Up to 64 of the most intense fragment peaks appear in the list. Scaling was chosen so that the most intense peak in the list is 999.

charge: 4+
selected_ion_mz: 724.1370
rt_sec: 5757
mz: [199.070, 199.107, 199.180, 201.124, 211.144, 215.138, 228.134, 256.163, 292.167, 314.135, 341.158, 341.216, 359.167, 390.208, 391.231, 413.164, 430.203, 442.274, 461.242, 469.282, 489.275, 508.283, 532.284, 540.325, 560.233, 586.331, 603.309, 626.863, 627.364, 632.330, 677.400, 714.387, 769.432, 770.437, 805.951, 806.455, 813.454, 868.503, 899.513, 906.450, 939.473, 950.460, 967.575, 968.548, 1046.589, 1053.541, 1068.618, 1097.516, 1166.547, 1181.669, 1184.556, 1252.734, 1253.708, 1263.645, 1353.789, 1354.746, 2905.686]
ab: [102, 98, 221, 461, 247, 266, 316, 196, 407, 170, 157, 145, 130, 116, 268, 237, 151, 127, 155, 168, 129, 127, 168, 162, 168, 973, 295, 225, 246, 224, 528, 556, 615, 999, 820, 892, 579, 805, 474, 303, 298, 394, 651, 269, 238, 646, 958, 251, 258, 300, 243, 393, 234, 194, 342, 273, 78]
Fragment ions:
469.282	y4
540.325	y5 +A
769.432	y7 +TQ
868.503	y8 +V
967.575	y9 +V
1068.618	y10 +T
1252.734	y12 +AL
626.863	y12++
1353.789	y13 +T
677.400	y13++
770.437	y14++ +W
805.951	y15++ +A
292.167	b2 +YK
391.231	b3 +V
950.460	b8
1097.516	b9 +F
1184.556	b10 +S
1166.547	b10-H2O
201.124	internal TV
215.138	internal LT
413.164	internal PGEE
560.233	internal PGEEF
627.364	y12++ iso1
806.455	y15++ iso1
Possible peptides: {"YKVPGEEFFSVAWTALTVVTQAGHKK": "confident, 99%"}
Modified residues: none
Elemental formula: C136H205N33O37
Calculated monoisotopic mass: 2892.5174 Da
Precursor mass error: +0.5 ppm
Bonds covered: 15 of 25
Organism: Mus musculus

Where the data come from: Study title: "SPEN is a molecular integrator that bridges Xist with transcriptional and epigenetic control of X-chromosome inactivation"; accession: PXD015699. Species sampled: Mus musculus. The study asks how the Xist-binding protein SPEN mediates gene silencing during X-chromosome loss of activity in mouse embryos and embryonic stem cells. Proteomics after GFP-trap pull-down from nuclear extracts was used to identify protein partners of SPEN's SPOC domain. Recorded for this sample: material: nuclear extract; extract: GFP-trap immunoprecipitate. The enzyme used for digestion was trypsin. The mass spectrometer used was Q Exactive HF-X, with HCD as the fragmentation method.